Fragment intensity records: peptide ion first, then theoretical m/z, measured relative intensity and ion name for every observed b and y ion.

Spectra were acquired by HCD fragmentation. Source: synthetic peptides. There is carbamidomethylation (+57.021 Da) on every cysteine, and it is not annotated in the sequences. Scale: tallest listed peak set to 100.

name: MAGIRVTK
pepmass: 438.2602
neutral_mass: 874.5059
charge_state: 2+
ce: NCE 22
ions:
  147.113: 19  # y1
  203.085: 42  # b2
  248.160: 6  # y2
  260.106: 7  # b3
  337.221: 18  # y6++
  347.229: 2  # y3
  365.207: 5  # b7++
  372.740: 25  # y7++
  373.190: 2  # b4
  503.330: 11  # y4
  529.292: 3  # b5
  616.414: 5  # y5
  628.360: 6  # b6
  673.436: 100  # y6
  729.408: 24  # b7
  744.473: 65  # y7

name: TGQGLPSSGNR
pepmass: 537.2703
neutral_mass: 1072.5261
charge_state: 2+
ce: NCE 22
ions:
  159.076: 2  # b2
  175.119: 1  # y1
  287.135: 8  # b3
  309.154: 2  # y6++
  344.156: 5  # b4
  394.206: 1  # y8++
  433.215: 2  # y4
  457.241: 33  # b5
  458.236: 14  # y9++
  486.746: 2  # y10++
  520.247: 2  # y5
  554.293: 1  # b6
  617.300: 100  # y6
  730.384: 4  # y7
  787.406: 19  # y8

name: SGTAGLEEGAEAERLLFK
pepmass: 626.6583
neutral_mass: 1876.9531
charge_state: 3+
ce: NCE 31
ions:
  145.061: 9  # b2
  147.113: 19  # y1
  246.108: 22  # b3
  294.181: 20  # y2
  317.146: 3  # b4
  374.167: 2  # b5
  407.265: 2  # y3
  438.769: 2  # y7++
  487.251: 2  # b6
  538.809: 2  # y9++
  567.319: 22  # y10++
  631.841: 21  # y11++
  676.450: 3  # y5
  696.362: 46  # y12++
  752.904: 23  # y13++
  781.415: 100  # y14++
  805.493: 3  # y6
  816.933: 50  # y15++
  867.457: 10  # y16++
  876.530: 5  # y7
  895.968: 4  # y17++
  1005.573: 5  # y8
  1076.610: 3  # y9
  1133.631: 6  # y10
  1262.674: 3  # y11

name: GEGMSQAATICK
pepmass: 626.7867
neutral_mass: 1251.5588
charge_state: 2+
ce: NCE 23
ions:
  147.113: 14  # y1
  187.071: 17  # b2
  244.093: 24  # b3
  307.143: 37  # y2
  375.133: 19  # b4
  396.208: 1  # y7++
  420.228: 16  # y3
  439.724: 9  # y8++
  462.165: 9  # b5
  505.244: 9  # y9++
  521.275: 37  # y4
  533.755: 38  # y10++
  590.224: 9  # b6
  592.312: 37  # y5
  598.276: 4  # y11++
  661.261: 10  # b7
  663.349: 48  # y6
  732.298: 14  # b8
  791.408: 27  # y7
  833.346: 6  # b9
  878.440: 100  # y8
  946.430: 8  # b10
  1009.481: 9  # y9
  1066.502: 35  # y10
  1106.460: 6  # b11

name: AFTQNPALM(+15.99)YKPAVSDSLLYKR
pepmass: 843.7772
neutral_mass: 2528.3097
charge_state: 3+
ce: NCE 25
ions:
  175.119: 2  # y1
  219.113: 6  # b2
  303.214: 2  # y2
  320.160: 3  # b3
  448.219: 3  # b4
  491.272: 1  # y8++
  540.806: 2  # y9++
  562.262: 8  # b5
  624.851: 6  # y11++
  659.315: 2  # b6
  688.898: 2  # y12++
  730.352: 2  # b7
  770.430: 3  # y13++
  779.477: 2  # y6
  843.436: 100  # b8
  936.008: 2  # y16++
  981.536: 3  # y8
  984.535: 44  # y17++
  1041.556: 19  # y18++
  1080.605: 2  # y9
  1105.586: 6  # y19++
  1153.535: 2  # b10
  1156.109: 11  # y20++
  1248.695: 4  # y11

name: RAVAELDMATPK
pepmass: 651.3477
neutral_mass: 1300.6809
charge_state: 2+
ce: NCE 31
ions:
  147.113: 50  # y1
  244.166: 100  # y2
  345.213: 13  # y3
  378.206: 2  # b7++
  479.245: 2  # b9++
  527.294: 6  # b5
  529.769: 8  # b10++
  547.291: 7  # y5
  578.295: 8  # b11++
  755.405: 53  # b7
  886.445: 20  # b8
  957.482: 28  # b9
  1058.530: 61  # b10

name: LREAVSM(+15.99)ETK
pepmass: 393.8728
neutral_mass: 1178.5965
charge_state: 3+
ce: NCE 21
ions:
  147.113: 2  # y1
  200.121: 1  # b3++
  235.640: 11  # b4++
  248.160: 6  # y2
  262.623: 2  # y4++
  270.192: 2  # b2
  285.174: 6  # b5++
  306.139: 31  # y5++
  328.690: 5  # b6++
  355.673: 5  # y6++
  377.203: 7  # y3
  399.235: 6  # b3
  402.208: 1  # b7++
  466.729: 1  # b8++
  470.272: 85  # b4
  517.253: 1  # b9++
  524.238: 18  # y4
  533.763: 4  # y9++
  569.341: 31  # b5
  611.271: 100  # y5
  656.373: 3  # b6
  710.339: 5  # y6
  803.408: 1  # b7
  932.451: 1  # b8

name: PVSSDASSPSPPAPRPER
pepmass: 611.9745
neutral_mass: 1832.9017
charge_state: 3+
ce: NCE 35
ions:
  175.119: 12  # y1
  197.128: 30  # b2
  284.160: 11  # b3
  371.193: 2  # b4
  401.214: 4  # y3
  411.733: 1  # y7++
  460.259: 14  # y8++
  486.219: 6  # b5
  503.775: 2  # y9++
  552.301: 26  # y10++
  557.257: 1  # b6
  595.817: 17  # y11++
  639.333: 28  # y12++
  644.289: 1  # b7
  654.368: 2  # y5
  674.852: 55  # y13++
  717.355: 1  # b15++
  731.321: 1  # b8
  732.365: 18  # y14++
  775.882: 19  # y15++
  819.398: 100  # y16++
  822.458: 2  # y7
  868.932: 16  # y17++
  919.511: 3  # y8
  1006.543: 1  # y9
  1103.596: 2  # y10

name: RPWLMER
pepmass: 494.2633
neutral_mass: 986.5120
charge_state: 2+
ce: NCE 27
ions:
  175.119: 100  # y1
  254.161: 18  # b2
  416.213: 19  # y6++
  440.240: 7  # b3
  548.286: 7  # y4
  553.325: 15  # b4
  684.365: 26  # b5
  734.365: 24  # y5
  813.408: 82  # b6
  831.418: 97  # y6

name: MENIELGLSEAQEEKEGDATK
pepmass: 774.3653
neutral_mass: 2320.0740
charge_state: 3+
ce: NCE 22
ions:
  147.113: 2  # y1
  261.090: 21  # b2
  319.198: 3  # y3
  375.133: 18  # b3
  434.225: 100  # y4
  488.217: 13  # b4
  603.286: 3  # y11++
  617.260: 6  # b5
  667.807: 4  # y12++
  711.323: 15  # y13++
  730.344: 6  # b6
  767.865: 7  # y14++
  796.376: 49  # y15++
  852.918: 27  # y16++
  900.450: 4  # b8
  917.439: 51  # y17++
  973.981: 14  # y18++
  1031.003: 28  # y19++
  1095.524: 5  # y20++

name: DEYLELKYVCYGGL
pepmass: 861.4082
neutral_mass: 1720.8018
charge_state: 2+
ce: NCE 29
ions:
  132.102: 41  # y1
  189.123: 43  # y2
  245.077: 100  # b2
  246.145: 31  # y3
  408.140: 100  # b3
  409.208: 36  # y4
  521.224: 39  # b4
  569.239: 41  # y5
  650.267: 50  # b5
  668.307: 8  # y6
  763.351: 30  # b6
  803.895: 4  # y13++
  831.371: 5  # y7
  959.466: 41  # y8
  1054.509: 32  # b8
  1072.550: 33  # y9
  1153.578: 33  # b9
  1201.592: 28  # y10
  1313.608: 14  # b10
  1314.676: 19  # y11

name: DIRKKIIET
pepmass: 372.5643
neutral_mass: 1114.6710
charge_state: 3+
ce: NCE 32
ions:
  120.066: 100  # y1
  229.118: 4  # b2
  321.208: 19  # b5++
  377.750: 28  # b6++
  385.219: 11  # b3
  434.292: 17  # b7++
  498.814: 7  # b8++
  513.314: 16  # b4
  641.409: 36  # b5
  754.493: 22  # b6

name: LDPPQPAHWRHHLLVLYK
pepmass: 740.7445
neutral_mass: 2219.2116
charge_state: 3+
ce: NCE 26
ions:
  147.113: 21  # y1
  229.118: 35  # b2
  310.176: 21  # y2
  326.171: 6  # b3
  423.260: 7  # y3
  551.282: 6  # b5
  835.476: 69  # y13++
  899.487: 14  # b15++
  899.505: 14  # y14++
  948.031: 92  # y15++
  996.558: 100  # y16++

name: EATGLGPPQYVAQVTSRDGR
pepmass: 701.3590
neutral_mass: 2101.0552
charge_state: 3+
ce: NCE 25
ions:
  175.119: 2  # y1
  201.087: 4  # b2
  232.140: 4  # y2
  302.135: 2  # b3
  359.156: 2  # b4
  472.240: 6  # b5
  529.262: 3  # b6
  626.326: 3  # y11++
  738.881: 4  # y13++
  787.408: 38  # y14++
  815.918: 100  # y15++
  872.460: 8  # y16++
  900.971: 16  # y17++
  951.495: 10  # y18++